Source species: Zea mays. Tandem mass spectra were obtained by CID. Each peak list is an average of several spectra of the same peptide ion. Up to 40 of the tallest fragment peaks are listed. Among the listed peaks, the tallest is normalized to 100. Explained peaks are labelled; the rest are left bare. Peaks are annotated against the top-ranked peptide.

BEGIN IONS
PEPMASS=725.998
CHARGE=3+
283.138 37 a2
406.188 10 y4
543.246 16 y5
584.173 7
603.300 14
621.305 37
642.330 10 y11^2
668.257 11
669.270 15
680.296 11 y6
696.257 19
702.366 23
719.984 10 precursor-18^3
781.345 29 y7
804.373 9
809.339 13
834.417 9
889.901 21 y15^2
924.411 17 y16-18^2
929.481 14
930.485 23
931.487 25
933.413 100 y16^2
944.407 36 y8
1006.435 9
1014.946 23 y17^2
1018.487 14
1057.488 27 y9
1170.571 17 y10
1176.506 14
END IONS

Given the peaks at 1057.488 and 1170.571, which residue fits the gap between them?
For a gap of 113.083, the match is leucine or isoleucine (L/I), with residue mass 113.084.

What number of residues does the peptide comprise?
Number of residues: 18.

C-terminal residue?
K = lysine.

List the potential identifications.
FYSGDC[Carbamidomethyl]YIILYTHHSGDK (0.99)

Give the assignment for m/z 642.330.
m/z 642.330: y11^2, the last 11 residues (IILYTHHSGDK), charge 2+.

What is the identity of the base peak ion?
That's y16^2 at m/z 933.413, in other words the last 16 residues (SGDCYIILYTHHSGDK), charge 2+.